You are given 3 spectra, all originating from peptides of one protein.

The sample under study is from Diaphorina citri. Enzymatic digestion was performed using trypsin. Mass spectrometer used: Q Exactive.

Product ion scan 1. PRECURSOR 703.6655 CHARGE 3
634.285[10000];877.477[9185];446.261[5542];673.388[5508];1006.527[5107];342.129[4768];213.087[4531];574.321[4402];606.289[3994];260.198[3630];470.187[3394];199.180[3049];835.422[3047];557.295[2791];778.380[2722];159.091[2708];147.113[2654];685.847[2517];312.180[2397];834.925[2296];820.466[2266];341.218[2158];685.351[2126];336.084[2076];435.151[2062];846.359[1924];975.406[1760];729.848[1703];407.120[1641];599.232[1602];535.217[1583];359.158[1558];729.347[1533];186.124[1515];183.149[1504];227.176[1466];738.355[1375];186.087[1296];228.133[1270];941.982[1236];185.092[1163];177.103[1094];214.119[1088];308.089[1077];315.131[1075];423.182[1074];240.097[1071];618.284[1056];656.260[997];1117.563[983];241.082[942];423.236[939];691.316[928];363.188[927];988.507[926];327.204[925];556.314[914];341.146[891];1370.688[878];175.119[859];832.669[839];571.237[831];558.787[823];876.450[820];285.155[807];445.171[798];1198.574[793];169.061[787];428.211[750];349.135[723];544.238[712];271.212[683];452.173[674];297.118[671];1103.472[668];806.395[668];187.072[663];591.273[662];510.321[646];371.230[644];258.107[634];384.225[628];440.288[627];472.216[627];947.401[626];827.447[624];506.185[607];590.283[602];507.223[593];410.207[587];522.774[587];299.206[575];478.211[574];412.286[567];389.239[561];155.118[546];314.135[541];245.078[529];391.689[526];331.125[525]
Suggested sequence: KAC[+45.9877]WVPDEQEGFVQGEIK
Estimated confidence: 0.99
Peak labels:
147.113,y(1)
159.091,immonium W
169.061,int EG-H2O
185.092,int PD-CO
186.087,int QG
187.072,int EG
213.087,int PD
228.133,int VQ
240.097,int EQ-H2O
245.078,int DE
258.107,int EQ
260.198,y(2)
285.155,int VQG
297.118,int QEG-H2O
308.089,int C[+45.9877]W-CO
315.131,int QEG
331.125,b(3)-H2O
336.084,int C[+45.9877]W
342.129,int PDE
349.135,b(3)
371.230,y(3)-H2O
389.239,y(3)
407.120,int AC[+45.9877]W
435.151,int C[+45.9877]WV
446.261,y(4)
470.187,int PDEQ
507.223,a(4)
535.217,b(4)
556.314,y(5)-H2O
557.295,y(5)-NH3
558.787,y(10)-H2O++
574.321,y(5)
599.232,int PDEQE
606.289,a(5)
634.285,b(5)
673.388,y(6)
729.347,y(13)-H2O++
729.848,y(13)-NH3++
738.355,y(13)++
820.466,y(7)
846.359,b(7)
877.477,y(8)
975.406,b(8)
988.507,y(9)-H2O
1006.527,y(9)
1103.472,b(9)
1117.563,y(10)-NH3

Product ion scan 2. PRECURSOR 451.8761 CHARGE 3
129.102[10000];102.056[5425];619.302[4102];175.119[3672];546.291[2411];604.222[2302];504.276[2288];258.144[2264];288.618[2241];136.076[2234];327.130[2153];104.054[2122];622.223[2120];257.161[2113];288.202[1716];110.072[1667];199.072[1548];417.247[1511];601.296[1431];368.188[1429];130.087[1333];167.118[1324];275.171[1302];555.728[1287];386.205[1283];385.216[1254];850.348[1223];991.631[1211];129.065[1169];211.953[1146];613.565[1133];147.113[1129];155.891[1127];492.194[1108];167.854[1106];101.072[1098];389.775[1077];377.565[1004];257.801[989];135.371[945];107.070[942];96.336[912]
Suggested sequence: KC[+45.9877]NETLDTQQK
Estimated confidence: 0.99
Peak labels:
101.072,immonium Q
102.056,immonium E
129.102,y(1)-H2O
130.087,y(1)-NH3
147.113,y(1)
257.161,y(2)-H2O
258.144,y(2)-NH3
275.171,y(2)
385.216,y(3)-H2O
386.205,y(3)-NH3
504.276,y(4)
601.296,y(5)-H2O
604.222,b(5)-H2O
619.302,y(5)
850.348,b(7)

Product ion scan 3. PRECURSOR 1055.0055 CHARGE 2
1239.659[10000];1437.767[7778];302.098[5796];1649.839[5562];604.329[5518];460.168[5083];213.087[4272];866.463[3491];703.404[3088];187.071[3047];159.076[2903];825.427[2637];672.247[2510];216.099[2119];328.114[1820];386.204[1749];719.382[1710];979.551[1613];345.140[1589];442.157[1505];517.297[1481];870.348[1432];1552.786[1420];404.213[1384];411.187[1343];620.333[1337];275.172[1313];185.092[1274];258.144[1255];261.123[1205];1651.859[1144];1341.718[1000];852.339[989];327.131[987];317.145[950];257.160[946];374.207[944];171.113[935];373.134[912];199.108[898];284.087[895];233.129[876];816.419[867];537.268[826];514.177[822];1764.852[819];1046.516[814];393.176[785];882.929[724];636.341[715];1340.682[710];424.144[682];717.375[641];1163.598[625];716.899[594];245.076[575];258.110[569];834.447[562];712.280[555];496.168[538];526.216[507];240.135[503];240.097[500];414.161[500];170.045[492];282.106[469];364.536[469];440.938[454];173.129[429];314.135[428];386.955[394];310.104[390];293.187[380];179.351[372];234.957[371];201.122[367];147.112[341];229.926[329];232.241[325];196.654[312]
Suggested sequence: SAGEDPDPTPYLYVSLEQK
Estimated confidence: 0.99
Peak labels:
147.112,y(1)
159.076,b(2)
171.113,int PT-CO
173.129,int SL-CO
185.092,int DP-CO
187.071,int GE
199.108,int PT
201.122,int SL
213.087,int DP
216.099,b(3)
233.129,int PY-CO
240.097,int EQ-H2O
245.076,int ED
257.160,y(2)-H2O
258.110,int EQ
258.144,y(2)-NH3
261.123,int PY
275.172,y(2)
284.087,int GED-H2O
302.098,int GED
314.135,int DPT
317.145,a(4)
327.131,b(4)-H2O
328.114,int DPD
345.140,b(4)
373.134,int AGED
374.207,int PYL
386.204,y(3)-H2O
404.213,y(3)
411.187,int PDPT
442.157,b(5)-H2O
460.168,b(5)
517.297,y(4)
537.268,int PYLY
604.329,y(5)
620.333,y(10)++
636.341,int PYLYV
672.247,b(7)
703.404,y(6)
719.382,y(12)++
816.419,y(14)-H2O++
825.427,y(14)++
852.339,b(9)-H2O
866.463,y(7)
870.348,b(9)
882.929,y(15)++
979.551,y(8)
1239.659,y(10)
1437.767,y(12)
1552.786,y(13)
1649.839,y(14)
1764.852,y(15)

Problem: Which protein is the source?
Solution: Myosin heavy chain, muscle-like isoform X2 (LOC103524328, A0A3Q0JLG5).

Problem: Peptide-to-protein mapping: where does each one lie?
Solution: SAGEDPDPTPYLYVSLEQK (7-25), KACWVPDEQEGFVQGEIK (37-54), KCNETLDTQQK (442-452).

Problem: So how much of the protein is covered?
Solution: Residues covered: 48; residues in the protein: 642; coverage: 7%.